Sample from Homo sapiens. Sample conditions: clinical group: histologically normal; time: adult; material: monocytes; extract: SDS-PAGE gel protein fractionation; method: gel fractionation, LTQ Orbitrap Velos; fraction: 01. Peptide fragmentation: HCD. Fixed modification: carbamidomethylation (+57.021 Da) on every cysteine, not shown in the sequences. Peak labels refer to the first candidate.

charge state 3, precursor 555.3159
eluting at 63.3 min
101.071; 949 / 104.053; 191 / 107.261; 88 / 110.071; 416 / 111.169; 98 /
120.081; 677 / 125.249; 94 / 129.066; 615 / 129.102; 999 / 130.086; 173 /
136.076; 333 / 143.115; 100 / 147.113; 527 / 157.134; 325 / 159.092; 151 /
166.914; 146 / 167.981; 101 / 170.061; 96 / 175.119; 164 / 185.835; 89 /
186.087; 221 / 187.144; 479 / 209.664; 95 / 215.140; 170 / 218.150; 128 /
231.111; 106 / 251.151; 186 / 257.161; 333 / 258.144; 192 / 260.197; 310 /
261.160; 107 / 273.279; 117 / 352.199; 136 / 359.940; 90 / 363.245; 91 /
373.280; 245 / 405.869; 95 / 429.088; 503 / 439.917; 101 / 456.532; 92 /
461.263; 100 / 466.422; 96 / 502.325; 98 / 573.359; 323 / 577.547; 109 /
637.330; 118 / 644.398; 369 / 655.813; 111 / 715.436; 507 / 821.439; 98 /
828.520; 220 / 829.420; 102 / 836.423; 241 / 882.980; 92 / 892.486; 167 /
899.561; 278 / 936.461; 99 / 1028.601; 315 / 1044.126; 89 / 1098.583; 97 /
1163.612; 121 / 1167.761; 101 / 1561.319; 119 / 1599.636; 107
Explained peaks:
147.113: y1+
260.197: y2+
373.280: y3+
187.144: y3++
502.325: y4+
573.359: y5+
644.398: y6+
715.436: y7+
828.520: y8+
899.561: y9+
1028.601: y10+
129.066: b2+
186.087: b3+
836.423: b9+
129.102: y1-H2O+
130.086: y1-NH3+
637.330: b14-H2O++
101.071: a2+
215.140: internal TL
251.151: internal LH
258.144: internal GVT
352.199: internal TLH
110.071: immonium H
Top candidate: GAGVTLHEALAAAELLK
ID confidence: secure
Calculated mass: 1662.9305 Da | Error: -2.8 ppm | Bonds covered: 12 of 16 | Source protein: Transketolase (TKT, P29401) | Location: 507-523 | Protein's organism: Homo sapiens | Precursor neutral mass: 1662.926 Da